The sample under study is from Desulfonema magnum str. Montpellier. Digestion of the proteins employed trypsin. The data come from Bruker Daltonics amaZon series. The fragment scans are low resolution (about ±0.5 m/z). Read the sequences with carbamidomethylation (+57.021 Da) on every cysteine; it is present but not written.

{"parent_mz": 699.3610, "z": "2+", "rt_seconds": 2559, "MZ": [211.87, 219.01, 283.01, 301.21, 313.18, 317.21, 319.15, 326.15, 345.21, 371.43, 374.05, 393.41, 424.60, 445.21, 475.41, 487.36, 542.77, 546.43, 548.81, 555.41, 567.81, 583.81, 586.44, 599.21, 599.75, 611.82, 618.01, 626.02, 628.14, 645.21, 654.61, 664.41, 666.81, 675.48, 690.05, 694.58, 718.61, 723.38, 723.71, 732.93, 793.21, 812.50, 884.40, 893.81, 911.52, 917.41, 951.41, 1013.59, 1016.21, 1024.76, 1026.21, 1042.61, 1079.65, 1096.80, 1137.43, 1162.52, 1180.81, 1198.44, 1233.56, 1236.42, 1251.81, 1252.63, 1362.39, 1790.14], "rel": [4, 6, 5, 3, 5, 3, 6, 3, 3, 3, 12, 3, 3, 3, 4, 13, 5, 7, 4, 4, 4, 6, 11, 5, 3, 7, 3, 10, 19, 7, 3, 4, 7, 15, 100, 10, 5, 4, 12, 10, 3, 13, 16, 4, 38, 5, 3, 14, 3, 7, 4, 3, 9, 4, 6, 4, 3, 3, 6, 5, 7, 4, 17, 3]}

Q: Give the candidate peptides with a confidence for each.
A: AACAIVHENLTAK (0.99)

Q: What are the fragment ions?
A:
mz,ion
319.15,y3
546.43,y5
675.48,y6
812.50,y7
911.52,y8
1024.76,y9
374.05,b4
487.36,b5
586.44,b6
723.71,b7
1079.65,b10
1180.81,b11
1251.81,b12
301.21,y3-H2O
690.05,precursor-H2O++
1252.63,b12 isotope

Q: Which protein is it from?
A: 2-amino-3,7-dideoxy-D-threo-hept-6-ulosonate synthase (aroA', A0A975BV66), residues 246 to 258.

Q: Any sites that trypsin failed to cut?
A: Zero.

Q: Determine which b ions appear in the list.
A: b4, b5, b6, b7, b10, b11 and b12.